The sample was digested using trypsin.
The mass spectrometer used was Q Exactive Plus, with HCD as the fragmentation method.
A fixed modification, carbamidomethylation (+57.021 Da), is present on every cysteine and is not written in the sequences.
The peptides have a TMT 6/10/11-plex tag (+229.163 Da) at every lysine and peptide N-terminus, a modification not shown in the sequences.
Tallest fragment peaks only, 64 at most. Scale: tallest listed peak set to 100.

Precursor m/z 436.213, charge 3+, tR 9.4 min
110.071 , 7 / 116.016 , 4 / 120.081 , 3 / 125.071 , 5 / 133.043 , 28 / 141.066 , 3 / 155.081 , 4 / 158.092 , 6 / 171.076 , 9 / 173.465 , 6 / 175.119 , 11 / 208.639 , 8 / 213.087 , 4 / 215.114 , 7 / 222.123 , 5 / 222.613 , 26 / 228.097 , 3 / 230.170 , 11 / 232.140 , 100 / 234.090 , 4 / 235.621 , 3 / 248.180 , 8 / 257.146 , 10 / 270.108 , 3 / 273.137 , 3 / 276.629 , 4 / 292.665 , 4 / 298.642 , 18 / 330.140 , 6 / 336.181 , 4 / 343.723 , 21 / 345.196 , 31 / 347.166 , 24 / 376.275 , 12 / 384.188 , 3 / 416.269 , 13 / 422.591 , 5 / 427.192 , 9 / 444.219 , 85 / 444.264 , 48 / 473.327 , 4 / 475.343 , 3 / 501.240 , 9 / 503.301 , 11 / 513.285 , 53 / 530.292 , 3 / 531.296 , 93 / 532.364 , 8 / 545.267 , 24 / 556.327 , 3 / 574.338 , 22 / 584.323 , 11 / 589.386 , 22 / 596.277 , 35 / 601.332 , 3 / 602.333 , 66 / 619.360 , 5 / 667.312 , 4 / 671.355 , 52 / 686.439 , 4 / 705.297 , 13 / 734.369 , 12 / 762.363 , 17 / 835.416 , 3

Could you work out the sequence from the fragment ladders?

For the precursor at m/z 436.213 in charge state 3+, the neutral mass is 1305.617 Da.

Beginning at water plus a proton (19.018), read the y ions from the C-terminus:
y1 175.119: +156.101 = R
y2 232.140: +57.021 = G
y3 347.166: +115.026 = D
y4 444.219: +97.053 = P
y5 545.267: +101.048 = T
y6 705.297: +160.030 = C(+57.02)
Final y -> MH+: 601.33 = a gap consistent with W + W, after taking off the terminal +229.16

From a start of one proton (1.007), the b ions read from the N-terminal end:
b1 345.196: +344.189 = D with the terminal +229.16
b2 444.264: +99.068 = V
b3 531.296: +87.032 = S
b4 602.333: +71.037 = A
b5 762.363: +160.030 = C(+57.02)

So the match is DVSACTPDGR, and its mass works out to 1305.619 Da.

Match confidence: 99%
What each peak is:
133.04,imm(C(cam))
158.09,y1-NH3
175.12,y1
213.09,internal-PD
215.11,y2-NH3
222.61,y4++
230.17,tag ion
232.14,y2
270.11,internal-PDG
273.14,y5++
330.14,y3-NH3
345.20,b1
347.17,y3
416.27,a2
427.19,y4-NH3
444.22,y4
444.26,b2
503.30,a3
513.29,b3-H2O
531.30,b3
545.27,y5
574.34,a4
584.32,b4-H2O
602.33,b4
705.30,y6
734.37,a5
762.36,b5